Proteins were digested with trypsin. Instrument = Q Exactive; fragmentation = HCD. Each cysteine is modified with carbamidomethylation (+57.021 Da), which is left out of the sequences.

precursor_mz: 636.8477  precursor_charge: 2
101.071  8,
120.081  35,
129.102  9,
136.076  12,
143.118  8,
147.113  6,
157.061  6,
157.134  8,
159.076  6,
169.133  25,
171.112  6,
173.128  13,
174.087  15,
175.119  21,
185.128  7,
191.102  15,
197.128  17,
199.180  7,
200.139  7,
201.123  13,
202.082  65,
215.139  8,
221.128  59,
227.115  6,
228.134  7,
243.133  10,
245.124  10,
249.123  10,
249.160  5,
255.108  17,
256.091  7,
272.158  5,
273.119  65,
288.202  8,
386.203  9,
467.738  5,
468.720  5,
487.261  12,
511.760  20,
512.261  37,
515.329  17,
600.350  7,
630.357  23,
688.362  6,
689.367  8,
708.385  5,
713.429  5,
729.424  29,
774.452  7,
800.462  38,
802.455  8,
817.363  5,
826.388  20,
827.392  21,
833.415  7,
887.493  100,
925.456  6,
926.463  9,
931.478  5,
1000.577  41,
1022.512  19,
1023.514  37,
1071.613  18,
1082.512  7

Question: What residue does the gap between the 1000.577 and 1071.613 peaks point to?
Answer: The gap amounts to 71.036; the matching residue is alanine (A) at residue mass 71.037.

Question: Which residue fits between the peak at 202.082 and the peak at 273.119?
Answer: Observed 71.037, residue mass 71.037, matched to alanine (A).

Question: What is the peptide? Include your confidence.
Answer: NSALSAVDQVLR
Estimated confidence: 99%
Competing matches: none close

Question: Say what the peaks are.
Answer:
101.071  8 [immonium Q],
120.081  35 [n/a],
129.102  9 [n/a],
136.076  12 [n/a],
143.118  8 [int AV-CO],
147.113  6 [n/a],
157.061  6 [n/a],
157.134  8 [int AL-CO],
159.076  6 [int SA],
169.133  25 [n/a],
171.112  6 [int AV],
173.128  13 [int LS-CO],
174.087  15 [a2],
175.119  21 [y1],
185.128  7 [int AL],
191.102  15 [n/a],
197.128  17 [n/a],
199.180  7 [n/a],
200.139  7 [int QV-CO],
201.123  13 [int LS],
202.082  65 [b2],
215.139  8 [n/a],
221.128  59 [n/a],
227.115  6 [n/a],
228.134  7 [int QV],
243.133  10 [n/a],
245.124  10 [a3],
249.123  10 [n/a],
249.160  5 [n/a],
255.108  17 [b3-H2O],
256.091  7 [b3-NH3],
272.158  5 [int SAL],
273.119  65 [b3],
288.202  8 [y2],
386.203  9 [b4],
467.738  5 [n/a],
468.720  5 [n/a],
487.261  12 [n/a],
511.760  20 [n/a],
512.261  37 [n/a],
515.329  17 [y4],
600.350  7 [n/a],
630.357  23 [y5],
688.362  6 [n/a],
689.367  8 [n/a],
708.385  5 [n/a],
713.429  5 [n/a],
729.424  29 [y6],
774.452  7 [n/a],
800.462  38 [y7],
802.455  8 [n/a],
817.363  5 [n/a],
826.388  20 [n/a],
827.392  21 [n/a],
833.415  7 [n/a],
887.493  100 [y8],
925.456  6 [n/a],
926.463  9 [n/a],
931.478  5 [n/a],
1000.577  41 [y9],
1022.512  19 [n/a],
1023.514  37 [n/a],
1071.613  18 [y10],
1082.512  7 [n/a]

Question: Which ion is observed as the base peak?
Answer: The signal at m/z 887.493 is annotated y8: the last 8 residues (SAVDQVLR), charge 1+.

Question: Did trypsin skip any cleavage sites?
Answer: Count: 0.

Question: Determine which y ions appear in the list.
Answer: y1, y2, y4, y5, y6, y7, y8, y9 and y10.

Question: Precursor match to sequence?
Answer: The calculated m/z comes out at 636.8490, for an error of -2.0 ppm.